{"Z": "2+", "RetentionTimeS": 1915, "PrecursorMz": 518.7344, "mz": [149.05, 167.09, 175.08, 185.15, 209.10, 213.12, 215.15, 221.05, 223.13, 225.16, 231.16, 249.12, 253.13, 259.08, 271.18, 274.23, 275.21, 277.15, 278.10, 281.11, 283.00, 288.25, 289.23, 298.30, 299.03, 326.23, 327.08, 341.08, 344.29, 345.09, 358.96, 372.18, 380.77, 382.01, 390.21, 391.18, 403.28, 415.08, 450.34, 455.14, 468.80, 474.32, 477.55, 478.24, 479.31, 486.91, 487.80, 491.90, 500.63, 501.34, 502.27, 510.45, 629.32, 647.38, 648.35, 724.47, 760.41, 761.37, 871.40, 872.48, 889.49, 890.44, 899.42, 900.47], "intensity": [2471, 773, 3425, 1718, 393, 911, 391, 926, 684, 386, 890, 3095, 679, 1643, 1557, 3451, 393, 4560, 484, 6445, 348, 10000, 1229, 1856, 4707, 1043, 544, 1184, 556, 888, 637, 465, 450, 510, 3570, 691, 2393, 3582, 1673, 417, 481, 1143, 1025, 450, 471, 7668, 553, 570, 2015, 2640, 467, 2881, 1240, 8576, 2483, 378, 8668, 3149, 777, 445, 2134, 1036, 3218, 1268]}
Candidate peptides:
1. M(ox)ELEDEVR | 99%
Modifications: oxidation on M1
Formula: C41H69N11O18S
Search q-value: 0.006
Observed mass: 1035.454 Da
Identified fragments: 175.08 = y1 | 249.12 = a2 | 259.08 = b2-H2O | 274.23 = y2 | 277.15 = b2 | 372.18 = b3-H2O | 380.77 = y6^2 | 390.21 = b3 | 391.18 = b3 iso1 | 403.28 = y3 | 501.34 = b4-H2O or y4-NH3 | 629.32 = y5-H2O | 647.38 = y5 | 648.35 = y5 iso1 | 760.41 = y6 | 761.37 = y6 iso1 | 871.40 = y7-H2O | 889.49 = y7 | 890.44 = y7 iso1

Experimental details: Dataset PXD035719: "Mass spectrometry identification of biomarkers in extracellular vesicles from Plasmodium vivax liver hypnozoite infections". Sample conditions: material: plasma extracellular vesicles. Proteins were subjected to digestion with trypsin. Peptides were fragmented with HCD and the spectra were recorded on Orbitrap Fusion Lumos. Expect fragment mass errors of up to 0.5 m/z.